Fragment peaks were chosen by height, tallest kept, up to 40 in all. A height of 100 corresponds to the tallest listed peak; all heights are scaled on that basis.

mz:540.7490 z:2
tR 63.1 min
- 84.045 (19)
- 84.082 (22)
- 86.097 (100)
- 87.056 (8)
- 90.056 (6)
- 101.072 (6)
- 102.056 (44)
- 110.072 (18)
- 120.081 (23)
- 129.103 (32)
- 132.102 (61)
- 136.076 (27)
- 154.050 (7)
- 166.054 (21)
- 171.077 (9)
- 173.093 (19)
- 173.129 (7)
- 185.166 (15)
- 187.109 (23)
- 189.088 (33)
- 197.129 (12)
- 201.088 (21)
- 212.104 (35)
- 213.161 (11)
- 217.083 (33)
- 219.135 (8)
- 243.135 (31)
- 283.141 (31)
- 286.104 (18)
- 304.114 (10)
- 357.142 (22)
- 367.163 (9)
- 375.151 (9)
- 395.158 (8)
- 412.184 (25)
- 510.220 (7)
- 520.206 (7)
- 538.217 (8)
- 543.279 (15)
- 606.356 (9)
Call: SESAYPNAEL
Estimated confidence: very high, 99%
Competing matches: none close
Modifications: none; Formula: C46H69N11O19; Precursor error: +5.9 ppm; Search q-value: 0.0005
Interpreted peaks: immonium L/I at 86.097, y1 at 132.102, immonium E at 102.056, int PN at 212.104, b2 at 217.083, a2 at 189.088, y2-H2O at 243.135, int PNA at 283.141, immonium Y at 136.076, int PNAE at 412.184, b4-H2O at 357.142, int AE at 201.088, immonium E-H2O at 84.045, int AE-CO at 173.093, b3-H2O at 286.104, y5 at 543.279, b3 at 304.114, b4 at 375.151, b5 at 538.217, immonium N at 87.056, a5 at 510.220, b5-H2O at 520.206

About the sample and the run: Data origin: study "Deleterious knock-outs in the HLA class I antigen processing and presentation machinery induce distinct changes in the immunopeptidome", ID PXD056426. organism=Homo sapiens. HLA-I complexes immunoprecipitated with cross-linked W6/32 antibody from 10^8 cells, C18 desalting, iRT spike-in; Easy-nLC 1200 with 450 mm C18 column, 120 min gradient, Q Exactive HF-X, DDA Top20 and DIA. No digest: the peptides were measured without adding a protease. Acquired with HCD fragmentation.